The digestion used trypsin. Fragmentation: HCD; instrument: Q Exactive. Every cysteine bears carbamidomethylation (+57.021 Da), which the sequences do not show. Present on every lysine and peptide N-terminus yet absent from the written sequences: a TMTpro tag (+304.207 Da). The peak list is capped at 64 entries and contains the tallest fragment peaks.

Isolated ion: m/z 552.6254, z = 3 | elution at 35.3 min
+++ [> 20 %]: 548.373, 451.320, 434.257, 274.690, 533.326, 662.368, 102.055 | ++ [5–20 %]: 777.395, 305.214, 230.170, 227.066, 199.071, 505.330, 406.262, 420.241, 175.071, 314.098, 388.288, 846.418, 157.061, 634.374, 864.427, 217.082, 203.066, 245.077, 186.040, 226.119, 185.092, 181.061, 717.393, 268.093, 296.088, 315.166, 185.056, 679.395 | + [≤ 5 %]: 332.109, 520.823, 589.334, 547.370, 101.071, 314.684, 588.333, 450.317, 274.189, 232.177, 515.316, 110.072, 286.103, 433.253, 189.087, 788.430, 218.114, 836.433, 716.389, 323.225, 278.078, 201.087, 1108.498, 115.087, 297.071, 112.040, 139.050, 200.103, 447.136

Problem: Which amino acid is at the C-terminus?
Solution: Lysine [K].

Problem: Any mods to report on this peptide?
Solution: Yes. Reportable: deamidation on N4.

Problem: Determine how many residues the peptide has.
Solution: Residues: 9.

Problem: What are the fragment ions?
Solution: 548.373 -> y2, 451.320 -> y1, 434.257 -> b1, 274.690 -> y2 2+, 533.326 -> b2, 662.368 -> b3, 102.055 -> Imm-E, 777.395 -> b4, 305.214 -> cleaved tag, 227.066 -> internal EN[+0.9840]-H2O, 199.071 -> internal SE-H2O, 505.330 -> a2, 406.262 -> a1, 175.071 -> internal N[+0.9840]S-CO, 314.098 -> internal EN[+0.9840]S-H2O, 846.418 -> b5-H2O, 634.374 -> a3, 864.427 -> b5, 217.082 -> internal SE, 203.066 -> internal N[+0.9840]S, 245.077 -> internal EN[+0.9840], 185.056 -> internal N[+0.9840]S-H2O, 332.109 -> internal EN[+0.9840]S, 515.316 -> b2-H2O, 189.087 -> internal SE-CO, 836.433 -> a5, 1108.498 -> b7, 447.136 -> internal N[+0.9840]SED

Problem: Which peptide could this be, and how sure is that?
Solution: EVEN[+0.9840]SEDPK 99%

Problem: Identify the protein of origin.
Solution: Vinculin (VCL, P18206), residues 770 to 778.

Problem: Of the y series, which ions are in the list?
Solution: y1 and y2.

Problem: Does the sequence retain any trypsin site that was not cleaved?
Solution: Zero.